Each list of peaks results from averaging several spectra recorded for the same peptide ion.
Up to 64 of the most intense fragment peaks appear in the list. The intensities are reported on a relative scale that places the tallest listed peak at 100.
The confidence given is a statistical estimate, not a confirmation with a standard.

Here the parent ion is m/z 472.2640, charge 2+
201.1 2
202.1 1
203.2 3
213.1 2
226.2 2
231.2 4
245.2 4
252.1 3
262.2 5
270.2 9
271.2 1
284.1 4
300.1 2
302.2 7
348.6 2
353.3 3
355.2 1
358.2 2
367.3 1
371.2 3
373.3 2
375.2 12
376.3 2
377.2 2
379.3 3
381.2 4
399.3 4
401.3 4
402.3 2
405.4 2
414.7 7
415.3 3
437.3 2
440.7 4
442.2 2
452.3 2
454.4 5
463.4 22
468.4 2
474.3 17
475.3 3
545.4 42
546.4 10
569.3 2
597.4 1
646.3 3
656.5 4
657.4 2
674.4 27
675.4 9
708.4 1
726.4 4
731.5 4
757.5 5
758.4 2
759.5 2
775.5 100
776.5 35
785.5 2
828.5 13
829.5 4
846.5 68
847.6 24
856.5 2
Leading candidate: PATEAVISR
P(correct): 99%
Modified residues: none
Chemical formula: C40H70N12O14
Calculated mass: 942.5134 Da
Matched intensity: 81%
Bond coverage: 7 of 8
Assignments:
245.2 y2-NH3
252.1 b3-H2O
262.2 y2
270.2 b3
358.2 y3-NH3
371.2 a4
375.2 y3
376.3 y3 M+1
381.2 b4-H2O
399.3 b4
452.3 b5-H2O
463.4 parent-H2O++
474.3 y4
475.3 y4 M+1
545.4 y5
546.4 y5 M+1
656.5 y6-H2O
674.4 y6
675.4 y6 M+1
757.5 y7-H2O
758.4 y7-H2O M+1
775.5 y7
776.5 y7 M+1
828.5 y8-H2O
846.5 y8
847.6 y8 M+1

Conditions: Sample organism: Escherichia coli. How were the ions fragmented? By HCD. Fragment tolerance: 0.5 m/z.